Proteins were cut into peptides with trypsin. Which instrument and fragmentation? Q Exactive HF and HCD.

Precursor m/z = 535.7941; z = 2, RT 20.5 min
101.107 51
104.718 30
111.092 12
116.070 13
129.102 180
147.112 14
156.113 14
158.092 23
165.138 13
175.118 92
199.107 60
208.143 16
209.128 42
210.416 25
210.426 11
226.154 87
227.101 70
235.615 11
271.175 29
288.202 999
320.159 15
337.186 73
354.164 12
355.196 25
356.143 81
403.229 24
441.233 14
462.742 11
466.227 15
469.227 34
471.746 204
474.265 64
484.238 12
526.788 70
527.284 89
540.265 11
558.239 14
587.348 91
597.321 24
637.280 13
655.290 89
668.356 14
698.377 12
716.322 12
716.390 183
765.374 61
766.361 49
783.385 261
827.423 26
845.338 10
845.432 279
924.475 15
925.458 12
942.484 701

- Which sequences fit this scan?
  KPEELADLR - 0.99

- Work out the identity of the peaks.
  175.118: y1 | 288.202: y2 | 403.229: y3 | 474.265: y4 | 587.348: y5 | 716.390: y6 | 845.432: y7 | 942.484: y8 | 471.746: y8(2+) | 226.154: b2 | 355.196: b3 | 484.238: b4 | 597.321: b5 | 668.356: b6 | 783.385: b7 | 158.092: y1-17 | 271.175: y2-17 | 698.377: y6-18 | 827.423: y7-18 | 924.475: y8-18 | 925.458: y8-17 | 462.742: y8-18(2+) | 208.143: b2-18 | 209.128: b2-17 | 337.186: b3-18 | 466.227: b4-18 | 765.374: b7-18 | 766.361: b7-17 | 101.107: a1 | 526.788: precursor-18(2+) | 527.284: precursor-17(2+) | 199.107: PE-28 internal | 227.101: PE internal | 356.143: PEE internal | 469.227: PEEL internal | 540.265: PEELA internal | 655.290: PEELAD internal